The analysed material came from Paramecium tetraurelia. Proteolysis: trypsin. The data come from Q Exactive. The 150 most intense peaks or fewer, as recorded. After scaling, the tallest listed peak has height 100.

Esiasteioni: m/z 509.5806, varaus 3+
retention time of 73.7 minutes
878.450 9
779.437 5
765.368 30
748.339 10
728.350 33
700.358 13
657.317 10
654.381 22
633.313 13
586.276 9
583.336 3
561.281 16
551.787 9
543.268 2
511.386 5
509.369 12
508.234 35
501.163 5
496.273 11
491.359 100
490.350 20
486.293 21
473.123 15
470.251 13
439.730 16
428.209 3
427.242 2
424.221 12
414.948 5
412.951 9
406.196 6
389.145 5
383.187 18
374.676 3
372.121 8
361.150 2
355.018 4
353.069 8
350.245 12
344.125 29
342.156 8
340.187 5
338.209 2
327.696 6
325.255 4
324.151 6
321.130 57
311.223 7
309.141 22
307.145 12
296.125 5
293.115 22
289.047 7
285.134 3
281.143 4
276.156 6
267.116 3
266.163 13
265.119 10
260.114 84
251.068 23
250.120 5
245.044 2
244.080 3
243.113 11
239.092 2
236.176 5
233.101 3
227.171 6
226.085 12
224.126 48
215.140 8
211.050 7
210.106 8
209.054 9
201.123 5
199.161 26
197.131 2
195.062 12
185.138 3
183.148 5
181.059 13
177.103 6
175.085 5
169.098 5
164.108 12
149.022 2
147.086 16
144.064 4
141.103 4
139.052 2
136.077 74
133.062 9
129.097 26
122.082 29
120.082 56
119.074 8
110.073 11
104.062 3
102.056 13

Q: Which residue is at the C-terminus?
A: Asparagine, i.e. N.

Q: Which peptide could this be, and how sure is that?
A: ENYELIGFHKYN 99%

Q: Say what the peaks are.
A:
ion	m/z
a1	102.056
imm H	110.073
imm F	120.082
y1	133.062
imm Y	136.077
b2-H2O	226.085
y4(2+)	281.143
y2	296.125
int(GFH)	342.156
y6-NH3(2+)	374.676
y6(2+)	383.187
b3-H2O	389.145
int(YEL)	406.196
y3	424.221
y7(2+)	439.730
int(GFHK)	470.251
y8(2+)	496.273
y4-H2O	543.268
y9-H2O(2+)	551.787
y4	561.281
y10-H2O(2+)	633.313
y6-NH3	748.339
y6	765.368
y7	878.450

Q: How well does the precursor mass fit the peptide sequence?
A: The calculated value is m/z 509.5807, and the resulting error is -0.1 ppm.

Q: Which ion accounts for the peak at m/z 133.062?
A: Identity of m/z 133.062: y1 - the last residue (N), charge 1+.

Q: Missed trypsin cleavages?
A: missed=1; after K10.

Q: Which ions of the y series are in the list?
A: y1, y2, y3, y4, y6, y7 and y8.